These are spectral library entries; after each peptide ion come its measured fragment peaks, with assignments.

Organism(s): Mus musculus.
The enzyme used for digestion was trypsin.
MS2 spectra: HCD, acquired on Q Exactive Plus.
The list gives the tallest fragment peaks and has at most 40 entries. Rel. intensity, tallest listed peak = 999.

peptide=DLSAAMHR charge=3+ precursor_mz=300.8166
-----
  69.071 | 50
  70.066 | 176
  72.081 | 109
  84.045 | 51
  84.081 | 135
  86.097 | 999 (immonium L/I)
  89.060 | 44
  97.101 | 115
  102.055 | 33
  103.039 | 36
  110.071 | 68 (immonium H)
  111.117 | 52
  112.087 | 79 (immonium R-NH3)
  120.081 | 62
  129.102 | 87
  130.086 | 50
  131.081 | 90 (internal SA-CO)
  133.086 | 48
  143.118 | 132
  147.113 | 83
  159.076 | 50 (internal SA)
  171.113 | 52
  175.119 | 201 (y1)
  187.144 | 158
  197.128 | 51
  201.123 | 192 (a2)
  215.138 | 57
  232.111 | 60
  246.156 | 43
  272.172 | 62
  282.170 | 39
  283.177 | 53
  312.177 | 37 (y2)
  317.181 | 38
  359.239 | 63
  385.255 | 35
  387.271 | 82
  430.266 | 48
  443.218 | 36 (y3)
  514.254 | 75 (y4)
-----
ID confidence: very likely, 95%

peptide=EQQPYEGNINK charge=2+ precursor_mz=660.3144
-----
  101.071 | 620 (immonium Q)
  102.055 | 139 (a1)
  129.066 | 323
  129.102 | 509 (y1-H2O)
  130.086 | 130 (y1-NH3)
  136.075 | 151 (immonium Y)
  147.076 | 121
  147.113 | 265 (y1)
  171.149 | 109
  175.118 | 107
  199.144 | 307
  212.102 | 151
  223.070 | 113
  233.127 | 98
  240.097 | 999 (b2-H2O)
  248.160 | 191
  257.125 | 171 (internal QQ)
  258.108 | 255 (b2)
  258.144 | 97
  261.155 | 147 (y2)
  298.213 | 351
  311.171 | 129
  339.165 | 214
  351.130 | 165
  361.243 | 163
  362.247 | 187
  368.156 | 241 (b3-H2O)
  390.164 | 103 (internal PYE)
  455.188 | 105
  459.291 | 98
  461.315 | 115
  545.304 | 253 (y5)
  674.339 | 266 (y6)
  837.413 | 96 (y7)
  845.365 | 113
  877.441 | 126
  909.362 | 145
  917.434 | 108 (y8-NH3)
  934.462 | 916 (y8)
  1045.491 | 120 (y9-NH3)
-----
ID confidence: near certain, 99%

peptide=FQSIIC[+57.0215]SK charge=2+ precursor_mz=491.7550
-----
  69.071 | 40
  70.066 | 366
  72.081 | 337
  74.061 | 52
  84.045 | 115 (immonium Q-NH3)
  84.081 | 227 (immonium K-NH3)
  86.097 | 999 (immonium L/I)
  87.056 | 54
  88.040 | 93
  97.446 | 64
  101.071 | 76 (immonium Q)
  102.055 | 89
  104.053 | 51
  110.072 | 212
  120.081 | 814 (immonium F)
  129.066 | 47
  129.102 | 326 (y1-H2O)
  130.086 | 88 (y1-NH3)
  133.043 | 94 (immonium C(cam))
  136.076 | 180
  143.118 | 81
  147.113 | 150 (y1)
  165.102 | 239
  173.129 | 51 (internal SI-CO)
  175.119 | 137
  201.123 | 164 (internal SI)
  204.134 | 49
  244.165 | 151
  259.108 | 55 (b2-NH3)
  262.150 | 55
  276.133 | 65 (b2)
  305.181 | 79
  394.175 | 159 (y3)
  507.259 | 87 (y4)
  521.255 | 93
  707.375 | 194 (y6)
  708.368 | 51
  739.322 | 49
  811.396 | 46
  818.403 | 49
-----
ID confidence: near certain, 99%

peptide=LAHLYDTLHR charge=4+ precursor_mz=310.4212
-----
  86.097 | 612 (immonium L/I)
  88.040 | 56 (immonium D)
  97.442 | 43
  110.072 | 109 (immonium H)
  120.081 | 999
  123.081 | 41
  125.060 | 36
  129.102 | 305
  130.086 | 155
  136.076 | 118 (immonium Y)
  141.102 | 68
  147.044 | 58
  147.112 | 337
  166.086 | 35
  167.104 | 327
  175.119 | 134 (y1)
  177.102 | 713
  183.113 | 56
  185.081 | 60
  192.076 | 41
  201.123 | 253
  205.097 | 131
  209.102 | 96
  235.133 | 47
  251.149 | 35
  252.956 | 52
  260.197 | 77
  275.127 | 44
  292.155 | 62
  292.191 | 49
  293.137 | 76
  312.178 | 134 (y2)
  317.218 | 241
  322.187 | 79 (b3)
  416.286 | 539
  425.262 | 46 (y3)
  432.264 | 57
  472.322 | 41
  476.234 | 38
  641.335 | 48 (y5)
-----
ID confidence: near certain, 99%

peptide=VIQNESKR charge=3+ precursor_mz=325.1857
-----
  69.071 | 27
  70.066 | 257
  72.082 | 841 (immonium V)
  84.045 | 339 (immonium E-H2O)
  84.082 | 435 (immonium K-NH3)
  86.097 | 999 (immonium L/I)
  86.102 | 30
  87.056 | 27 (immonium N)
  88.040 | 29
  97.448 | 95
  101.072 | 77 (immonium Q)
  102.056 | 172 (immonium E)
  110.072 | 316
  112.088 | 89 (immonium R-NH3)
  120.081 | 78
  129.066 | 185
  129.103 | 253
  130.087 | 79
  131.118 | 40
  147.113 | 94
  175.120 | 350 (y1)
  185.165 | 265 (a2)
  197.128 | 79
  225.100 | 37
  225.124 | 32
  226.083 | 31
  242.149 | 66 (internal IQ)
  268.639 | 44
  285.136 | 71
  342.999 | 208
  363.683 | 31
  372.195 | 88 (y6-H2O 2+)
  372.688 | 133 (y6-NH3 2+)
  390.246 | 116 (y3)
  399.210 | 117
  519.289 | 45 (y4)
  633.335 | 278 (y5)
  634.329 | 39
  744.370 | 32 (y6-NH3)
  761.388 | 43 (y6)
-----
ID confidence: near certain, 99%